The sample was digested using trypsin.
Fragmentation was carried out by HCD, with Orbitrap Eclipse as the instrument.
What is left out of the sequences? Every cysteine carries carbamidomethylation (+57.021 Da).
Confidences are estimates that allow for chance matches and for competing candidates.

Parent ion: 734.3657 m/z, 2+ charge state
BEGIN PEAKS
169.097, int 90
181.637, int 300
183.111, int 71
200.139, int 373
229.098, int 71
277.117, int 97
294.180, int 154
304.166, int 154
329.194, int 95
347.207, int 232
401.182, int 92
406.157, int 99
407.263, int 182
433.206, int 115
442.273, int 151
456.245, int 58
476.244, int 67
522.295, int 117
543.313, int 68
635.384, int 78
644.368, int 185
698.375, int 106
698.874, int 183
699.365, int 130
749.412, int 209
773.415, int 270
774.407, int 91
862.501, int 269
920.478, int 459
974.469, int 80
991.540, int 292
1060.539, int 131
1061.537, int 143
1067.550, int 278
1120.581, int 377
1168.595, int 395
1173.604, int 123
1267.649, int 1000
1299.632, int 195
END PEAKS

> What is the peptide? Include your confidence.
APMTFFETTPIGR
Est. probability: 0.99

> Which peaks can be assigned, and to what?
442.273 -> y4; 644.368 -> y6; 773.415 -> y7; 920.478 -> y8; 1067.550 -> y9; 1168.595 -> y10; 1299.632 -> y11; 169.097 -> b2; 401.182 -> b4

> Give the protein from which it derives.
Metal resistance protein YCF1 (YCF1, P39109), residues 1036 to 1048.

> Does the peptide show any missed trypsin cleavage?
The peptide contains none.

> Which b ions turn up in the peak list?
b2 and b4.